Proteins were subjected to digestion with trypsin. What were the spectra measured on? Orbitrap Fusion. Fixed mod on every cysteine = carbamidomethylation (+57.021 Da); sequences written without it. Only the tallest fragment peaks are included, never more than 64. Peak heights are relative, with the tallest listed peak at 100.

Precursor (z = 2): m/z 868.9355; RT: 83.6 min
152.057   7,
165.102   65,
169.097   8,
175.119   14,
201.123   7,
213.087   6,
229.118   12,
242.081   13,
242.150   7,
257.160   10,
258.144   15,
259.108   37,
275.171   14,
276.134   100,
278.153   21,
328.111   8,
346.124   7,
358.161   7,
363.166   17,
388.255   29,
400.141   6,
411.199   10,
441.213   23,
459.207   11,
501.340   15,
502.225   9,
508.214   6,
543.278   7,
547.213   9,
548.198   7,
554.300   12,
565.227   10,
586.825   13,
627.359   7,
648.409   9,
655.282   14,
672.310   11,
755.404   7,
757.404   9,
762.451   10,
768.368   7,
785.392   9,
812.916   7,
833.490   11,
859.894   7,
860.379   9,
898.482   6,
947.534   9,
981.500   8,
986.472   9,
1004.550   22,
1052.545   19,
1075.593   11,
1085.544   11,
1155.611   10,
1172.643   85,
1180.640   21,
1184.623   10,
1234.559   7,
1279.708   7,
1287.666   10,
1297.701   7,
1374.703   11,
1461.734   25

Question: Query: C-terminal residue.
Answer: Lysine (K).

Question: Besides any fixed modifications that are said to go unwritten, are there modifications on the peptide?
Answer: No, none.

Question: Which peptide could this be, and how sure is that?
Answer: FQSSDPAGNANFILQK, probability 0.99

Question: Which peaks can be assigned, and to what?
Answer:
ion	m/z
PA internal	169.10
DP internal	213.09
LQ internal	242.15
y2-H2O	257.16
y2-NH3	258.14
b2-NH3	259.11
y2	275.17
b2	276.13
b3	363.17
y3	388.26
PAGNA internal	411.20
y4	501.34
b5-H2O	547.21
b5-NH3	548.20
b5	565.23
y11^2	586.83
y5	648.41
y6	762.45
y7	833.49
y8	947.53
y9	1004.55
y10	1075.59
y11-NH3	1155.61
y11	1172.64
y12	1287.67
y13	1374.70
y14	1461.73
Another precursor seems to contribute: IDETVKANDVVLYMK, 2+, precursor 869.46. Ions: b2 229.12, y2 278.15, b3 358.16, b4 459.21, y4 554.30, b7 757.40, y9 1052.55, b10 1085.54, y10 1180.64, b11 1184.62, y11 1279.71, b12 1297.70